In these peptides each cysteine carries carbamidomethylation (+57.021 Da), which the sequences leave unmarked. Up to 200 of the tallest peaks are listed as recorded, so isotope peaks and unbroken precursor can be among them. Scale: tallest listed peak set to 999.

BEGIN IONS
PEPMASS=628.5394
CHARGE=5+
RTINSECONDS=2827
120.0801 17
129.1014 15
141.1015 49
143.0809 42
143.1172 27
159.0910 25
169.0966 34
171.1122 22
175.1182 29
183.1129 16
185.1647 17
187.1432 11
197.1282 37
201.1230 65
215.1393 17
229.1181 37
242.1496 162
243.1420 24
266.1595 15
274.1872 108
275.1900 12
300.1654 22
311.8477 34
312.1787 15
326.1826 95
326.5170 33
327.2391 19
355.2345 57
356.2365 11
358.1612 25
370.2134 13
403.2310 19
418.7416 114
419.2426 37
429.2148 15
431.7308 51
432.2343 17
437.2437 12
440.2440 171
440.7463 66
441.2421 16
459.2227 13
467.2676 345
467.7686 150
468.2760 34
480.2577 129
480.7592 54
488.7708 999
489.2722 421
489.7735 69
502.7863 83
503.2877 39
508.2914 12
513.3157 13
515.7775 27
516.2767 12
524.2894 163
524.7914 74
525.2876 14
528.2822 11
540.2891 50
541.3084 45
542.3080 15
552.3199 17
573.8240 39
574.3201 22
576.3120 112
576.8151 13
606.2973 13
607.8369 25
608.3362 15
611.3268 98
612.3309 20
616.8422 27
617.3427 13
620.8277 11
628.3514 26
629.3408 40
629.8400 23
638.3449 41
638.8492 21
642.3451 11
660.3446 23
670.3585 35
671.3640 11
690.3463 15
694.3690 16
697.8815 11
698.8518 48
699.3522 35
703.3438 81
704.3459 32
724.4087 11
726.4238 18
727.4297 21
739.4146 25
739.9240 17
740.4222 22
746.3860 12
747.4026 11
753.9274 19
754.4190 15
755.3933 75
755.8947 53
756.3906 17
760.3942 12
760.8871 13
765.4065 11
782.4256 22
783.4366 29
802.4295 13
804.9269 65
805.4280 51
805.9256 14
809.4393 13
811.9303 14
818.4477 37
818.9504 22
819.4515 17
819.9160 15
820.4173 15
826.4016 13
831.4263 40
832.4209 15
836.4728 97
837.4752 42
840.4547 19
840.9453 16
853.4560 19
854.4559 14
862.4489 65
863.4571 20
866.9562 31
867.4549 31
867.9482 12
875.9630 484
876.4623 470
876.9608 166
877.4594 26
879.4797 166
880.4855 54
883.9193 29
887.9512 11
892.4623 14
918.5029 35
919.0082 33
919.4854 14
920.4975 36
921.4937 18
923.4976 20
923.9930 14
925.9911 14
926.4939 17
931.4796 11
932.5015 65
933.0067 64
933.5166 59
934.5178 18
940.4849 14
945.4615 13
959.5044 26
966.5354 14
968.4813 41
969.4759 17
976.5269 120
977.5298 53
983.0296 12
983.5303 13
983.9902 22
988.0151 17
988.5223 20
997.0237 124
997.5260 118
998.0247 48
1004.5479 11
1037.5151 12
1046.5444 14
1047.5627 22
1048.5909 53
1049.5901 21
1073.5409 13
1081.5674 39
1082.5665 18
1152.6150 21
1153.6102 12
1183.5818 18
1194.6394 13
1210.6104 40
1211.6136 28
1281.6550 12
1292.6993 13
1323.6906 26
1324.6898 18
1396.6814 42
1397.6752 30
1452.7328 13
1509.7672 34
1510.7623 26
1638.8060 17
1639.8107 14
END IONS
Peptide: AAVLWELHKPFTIEDIEVAPPK[Carbamyl]AHEVR
Match probability: 0.90
Elemental formula: C145H224N38O40
Precursor error: -1.8 ppm
Cleavages seen: 23 of 26
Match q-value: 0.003
Taxon: Mus musculus
Measured neutral mass: 3137.661 Da
Order not shown by the fragments: P10-F11, T12-I13
Marked peaks:
y1 +R: 175.1182
y2 +V: 274.1872
y3 +E: 403.2310
y4 +H: 540.2891
y5 +A: 611.3268
y6 +K[Carbamyl]: 782.4256
y7 +P: 879.4797
y7^2: 440.2440
y8 +P: 976.5269
y8^2: 488.7708
y8^3: 326.1826
y9 +A: 1047.5627
y9^2: 524.2894
y10^2 +V: 573.8240
y11^2 +E: 638.3449
b2 +AA: 143.0809
b3 +V: 242.1496
b4 +L: 355.2345
b5 +W: 541.3084
b6 +E: 670.3585
b7 +L: 783.4366
b8 +H: 920.4975
b9 +K: 1048.5909
b11 +PF: 1292.6993
b13^2 +TI: 753.9274
b14^2 +E: 818.4477
b15^2 +D: 875.9630
b16^2 +I: 932.5015
b17^2 +E: 997.0237
b18^2 +V: 1046.5444
y6-17: 765.4065
y7-17: 862.4489
y7-17^2: 431.7308
y8-17: 959.5044
y8-17^2: 480.2577
y9-17^2: 515.7775
b14-18^2: 809.4393
b15-18^2: 866.9562
b16-18^2: 923.4976
b17-18^2: 988.0151
a4: 327.2391
a5: 513.3157
internal AP-28: 141.1015
internal AV-28: 143.1172
internal AP: 169.0966
internal AV: 171.1122
internal TI-28: 187.1432
internal TI-18: 197.1282
internal DI-28: 201.1230
internal TI: 215.1393
internal DI: 229.1181
internal HK: 266.1595
internal IED: 358.1612
internal LWE: 429.2148
internal ELHK: 508.2914
internal VLWE: 528.2822
internal PK[Carbamyl]AHE: 606.2973
F immonium: 120.0801
W immonium: 159.0910
y2+i: 275.1900
y8^3+i: 326.5170
b4+i: 356.2365
y7-17^2+i: 432.2343
y7^2+i: 440.7463
y8-17^2+i: 480.7592
y8^2+i: 489.2722
y8^2+2i: 489.7735
y9-17^2+i: 516.2767
y9^2+i: 524.7914
b5+i: 542.3080
y5+i: 612.3309
y11^2+i: 638.8492
b6+i: 671.3640
b14^2+i: 818.9504
b14^2+2i: 819.4515
y7-17+i: 863.4571
b15-18^2+i: 867.4549
b15^2+i: 876.4623
b15^2+2i: 876.9608
b15^2+3i: 877.4594
y7+i: 880.4855
b8+i: 921.4937
b16-18^2+i: 923.9930
b16^2+i: 933.0067
b16^2+2i: 933.5166
y8+i: 977.5298
b17-18^2+i: 988.5223
b17^2+i: 997.5260
b17^2+2i: 998.0247
b9+i: 1049.5901

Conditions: This sample is of Mus musculus origin. Experimental condition: material: liver; extract: carbamyl-lysine peptide immunoenrichment. Proteins were cut into peptides with trypsin. The fragmentation method was HCD, and the measurements were made on Orbitrap Fusion Lumos.